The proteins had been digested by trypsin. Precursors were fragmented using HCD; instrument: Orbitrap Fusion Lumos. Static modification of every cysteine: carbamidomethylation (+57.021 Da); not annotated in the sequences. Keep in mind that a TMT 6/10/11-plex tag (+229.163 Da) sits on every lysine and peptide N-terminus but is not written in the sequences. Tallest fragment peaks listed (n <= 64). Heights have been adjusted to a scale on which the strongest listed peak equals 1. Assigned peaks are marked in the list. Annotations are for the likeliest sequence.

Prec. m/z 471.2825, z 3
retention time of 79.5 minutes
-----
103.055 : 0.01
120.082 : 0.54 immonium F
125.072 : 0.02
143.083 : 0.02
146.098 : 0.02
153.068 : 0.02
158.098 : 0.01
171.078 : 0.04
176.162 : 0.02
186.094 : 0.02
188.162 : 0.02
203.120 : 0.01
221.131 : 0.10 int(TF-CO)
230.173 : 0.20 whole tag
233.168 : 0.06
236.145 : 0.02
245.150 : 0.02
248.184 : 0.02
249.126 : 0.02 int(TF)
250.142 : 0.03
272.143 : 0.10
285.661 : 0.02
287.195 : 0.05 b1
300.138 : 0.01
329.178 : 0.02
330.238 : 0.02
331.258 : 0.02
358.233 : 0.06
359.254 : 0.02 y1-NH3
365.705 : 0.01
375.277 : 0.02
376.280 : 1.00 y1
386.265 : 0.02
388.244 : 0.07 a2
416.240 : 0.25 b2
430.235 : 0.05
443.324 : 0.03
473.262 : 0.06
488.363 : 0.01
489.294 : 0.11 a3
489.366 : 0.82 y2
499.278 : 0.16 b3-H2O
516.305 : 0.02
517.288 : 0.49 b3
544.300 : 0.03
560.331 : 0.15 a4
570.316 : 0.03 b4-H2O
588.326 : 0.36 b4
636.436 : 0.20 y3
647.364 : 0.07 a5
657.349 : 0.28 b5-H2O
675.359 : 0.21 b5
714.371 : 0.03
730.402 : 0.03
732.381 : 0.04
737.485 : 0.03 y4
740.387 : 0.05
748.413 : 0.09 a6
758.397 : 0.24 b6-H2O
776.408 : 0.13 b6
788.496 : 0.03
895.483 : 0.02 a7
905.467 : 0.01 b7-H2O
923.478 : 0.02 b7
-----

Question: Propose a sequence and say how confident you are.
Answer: GETASTFLK (99%)

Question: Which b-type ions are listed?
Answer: b1, b2, b3, b4, b5, b6 and b7.

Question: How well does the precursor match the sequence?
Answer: m/z calculated: 471.2781. Resulting error: +9.4 ppm.

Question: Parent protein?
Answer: 3-chloro-4-hydroxyphenylacetate reductive dehalogenase (cprA, P81594), residues 408 to 416.